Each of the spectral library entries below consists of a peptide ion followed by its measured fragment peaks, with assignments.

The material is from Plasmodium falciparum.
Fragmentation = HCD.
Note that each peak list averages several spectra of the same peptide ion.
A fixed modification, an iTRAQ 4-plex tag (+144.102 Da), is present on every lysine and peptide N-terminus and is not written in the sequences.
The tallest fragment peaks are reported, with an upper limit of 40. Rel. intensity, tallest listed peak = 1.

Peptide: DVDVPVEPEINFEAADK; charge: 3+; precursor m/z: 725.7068
102.06   0.087 immonium E
133.06   0.074
136.08   0.072
145.11   0.065 whole tag
169.13   0.061 internal VP-CO
197.13   0.085 internal VP
199.11   0.160 internal EP-CO
227.10   0.353 internal EP
246.15   0.066
260.14   0.060 b1
291.22   0.530 y1
326.17   0.097 internal PVE
335.68   0.055
340.19   0.089 internal PEI
359.20   0.058 b2
406.24   0.167 y2
454.23   0.092 internal PEIN
474.23   0.909 b3
477.28   0.196 y3
505.29   0.067
509.24   0.055
509.74   0.056
545.31   0.067 a4
548.32   0.322 y4
552.27   0.055 internal PVEPE
573.30   1.000 b4
576.33   0.072
659.35   0.067 y5-H2O
670.36   0.093 b5
677.36   0.208 y5
690.37   0.082
769.42   0.117 b6
824.43   0.154 y6
861.46   0.077
898.47   0.169 b7
938.47   0.187 y7
1035.49   0.093
1051.56   0.079 y8
1106.53   0.089
1277.65   0.055 y10
Match confidence: very strong

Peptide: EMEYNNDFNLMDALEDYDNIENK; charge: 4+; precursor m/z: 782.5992
110.07   0.142
127.09   0.154
129.10   0.169
136.08   0.917 immonium Y
145.11   0.306 whole tag
187.07   0.129 internal DA
200.14   0.313 internal NL-CO
215.14   0.122 internal LE-CO
228.14   0.216 internal NL
228.18   0.185
230.08   0.225 internal ND
243.13   0.153 internal LE
247.08   0.289 internal MD
251.10   0.226 internal DY-CO
262.12   0.187 internal FN
274.15   0.295 b1
279.10   0.137 internal DY
291.22   0.791 y1
300.16   0.133 internal DAL
318.11   0.341 internal MDA
358.16   0.117 internal LED
388.23   0.223 y2-NH3
405.19   0.305 b2
405.26   0.932 y2
506.24   0.135 a3
516.29   0.491 y3-H2O
520.71   0.135
534.24   1.000 b3
534.30   0.940 y3
647.39   0.239 y4
669.31   0.135 a4
697.30   0.449 b4
707.81   0.173
761.43   0.214 y5
811.35   0.347 b5
876.46   0.163 y6
925.39   0.137 b6
1023.39   0.153 b7-NH3
1040.42   0.537 b7
1301.53   0.151 b9
Match confidence: very strong

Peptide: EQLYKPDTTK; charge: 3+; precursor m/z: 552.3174
110.07   0.033
145.11   0.078 whole tag
163.12   0.055
246.15   0.035 a1
274.15   0.115 b1
291.21   0.073 y1
353.19   0.037 y5 2+
392.26   0.034 y2
402.21   0.089 b2
461.78   0.065
474.78   0.042
475.28   0.043
475.78   0.829 b5 2+
489.30   0.110 y6 2+
493.31   0.573 y3
515.29   0.123 b3
519.28   0.029
537.64   0.036
537.97   0.056
545.98   0.046
546.26   0.032
546.31   0.277 prec-H2O 3+
570.83   0.151 y7 2+
580.82   0.070
581.32   0.097
581.82   0.960 b7 2+
608.34   0.041 y4
627.37   0.156 y8 2+
678.36   0.067 b4
681.31   0.048
682.39   0.030 y9-H2O 2+
682.89   0.101
691.40   0.318 y9 2+
705.39   0.536 y5
746.91   0.059
747.41   0.091
754.92   0.073
755.42   0.090
755.92   1.000
806.45   0.040
Match confidence: very strong

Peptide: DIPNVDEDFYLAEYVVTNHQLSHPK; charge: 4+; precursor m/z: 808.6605
110.07   0.088 immonium H
127.09   0.047
136.08   0.851 immonium Y
145.11   0.086 whole tag
172.07   0.051
185.13   0.072 internal LA
201.09   0.094 internal AE
212.10   0.079 internal PN
235.11   0.046
235.15   0.078 internal YV-CO
245.08   0.127 internal DE
249.16   0.071 internal YL-CO
260.14   0.155 b1
263.14   0.064 internal YV
265.12   0.059 internal EY-CO
277.16   0.054 internal YL
283.15   0.054
291.22   0.292 y1
293.11   0.077 internal EY
314.17   0.056 internal LAE
360.11   0.103 internal DED
364.15   0.132 internal AEY
373.22   0.329 b2
388.27   1.000 y2
426.20   0.061 internal PNVD
463.22   0.046 internal AEYV
495.79   0.051 y7 2+
525.33   0.056 y3
584.32   0.193 b4
603.34   0.058 y9 2+
612.36   0.069 y4
652.87   0.068 y10 2+
670.27   0.087 internal PNVDED
683.39   0.146 b5
702.40   0.046 y11 2+
725.45   0.063 y5
798.42   0.105 b6
1042.49   0.258 b8
1189.55   0.109 b9
1205.66   0.051 y9
Match confidence: very strong